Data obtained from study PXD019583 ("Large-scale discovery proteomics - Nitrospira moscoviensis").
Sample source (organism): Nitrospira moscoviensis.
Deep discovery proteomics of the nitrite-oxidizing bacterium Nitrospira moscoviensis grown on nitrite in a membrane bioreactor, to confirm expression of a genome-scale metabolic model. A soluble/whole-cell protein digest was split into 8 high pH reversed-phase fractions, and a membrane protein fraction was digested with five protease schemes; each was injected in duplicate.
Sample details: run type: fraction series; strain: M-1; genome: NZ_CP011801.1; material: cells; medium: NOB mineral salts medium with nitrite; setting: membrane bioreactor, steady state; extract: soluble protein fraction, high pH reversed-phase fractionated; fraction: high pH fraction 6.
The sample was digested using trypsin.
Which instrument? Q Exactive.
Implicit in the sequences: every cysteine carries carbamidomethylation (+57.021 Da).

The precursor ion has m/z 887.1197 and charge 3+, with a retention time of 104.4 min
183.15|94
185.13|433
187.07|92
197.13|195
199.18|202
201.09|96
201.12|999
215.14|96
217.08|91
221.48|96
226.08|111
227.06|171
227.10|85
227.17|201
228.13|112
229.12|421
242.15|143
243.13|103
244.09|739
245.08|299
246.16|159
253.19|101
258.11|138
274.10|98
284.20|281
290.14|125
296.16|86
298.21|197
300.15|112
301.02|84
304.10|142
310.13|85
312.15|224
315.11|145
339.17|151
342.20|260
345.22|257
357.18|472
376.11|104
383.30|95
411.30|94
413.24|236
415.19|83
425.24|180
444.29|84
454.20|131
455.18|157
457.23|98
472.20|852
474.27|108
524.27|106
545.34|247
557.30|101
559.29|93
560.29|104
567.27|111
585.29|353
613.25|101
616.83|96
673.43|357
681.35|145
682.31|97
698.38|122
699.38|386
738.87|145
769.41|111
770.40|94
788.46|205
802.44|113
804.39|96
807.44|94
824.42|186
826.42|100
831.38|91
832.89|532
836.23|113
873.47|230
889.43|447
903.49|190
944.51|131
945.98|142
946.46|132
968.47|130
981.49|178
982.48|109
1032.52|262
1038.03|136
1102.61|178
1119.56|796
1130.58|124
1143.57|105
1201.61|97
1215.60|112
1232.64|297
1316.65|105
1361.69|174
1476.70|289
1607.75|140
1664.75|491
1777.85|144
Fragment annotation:
  185.13 internal IA
  199.18 internal II-CO
  201.12 a2
  215.14 internal EL-CO
  217.08 internal SE
  227.06 internal DE-H2O
  227.17 internal II
  229.12 b2
  242.15 internal LQ
  243.13 internal EL
  244.09 internal QD
  245.08 internal DE
  246.16 y2
  284.20 internal ILG
  298.21 internal IIA
  304.10 internal GMD
  339.17 b3-H2O
  342.20 internal DII
  345.22 y3
  357.18 b3
  376.11 internal MDE
  411.30 internal IIAI
  413.24 internal DIIA
  444.29 y4
  454.20 b4-H2O
  455.18 b4-NH3
  472.20 b4
  545.34 y5
  557.30 a5
  560.29 y10++
  567.27 b5-H2O
  585.29 b5
  616.83 y11++
  673.43 y6
  681.35 y12++
  698.38 b6
  738.87 y13++
  769.41 b7
  788.46 y7
  804.39 y14++
  832.89 y15++
  889.43 y16++
  903.49 y8
  945.98 y17++
  981.49 y18++
  1032.52 y9
  1038.03 y19++
  1119.56 y10
  1143.57 y21-NH3++
  1215.60 y11-NH3
  1232.64 y11
  1361.69 y12
  1476.70 y13
  1607.75 y14
  1664.75 y15
  1777.85 y16
Best hit: DLQDIIAILGMDELSEDDKTVVAR
Confidence in the match: 99%
Other candidates: none
Formula: C113H191N29O42S | Calculated monoisotopic mass: 2658.3422 Da | Matched intensity: 72% | Bonds covered: 21 of 23 | Protein's organism: Nitrospira moscoviensis | Precursor neutral mass: 2658.337 Da | Residues whose order the peaks leave open: D1-L2, A23-R24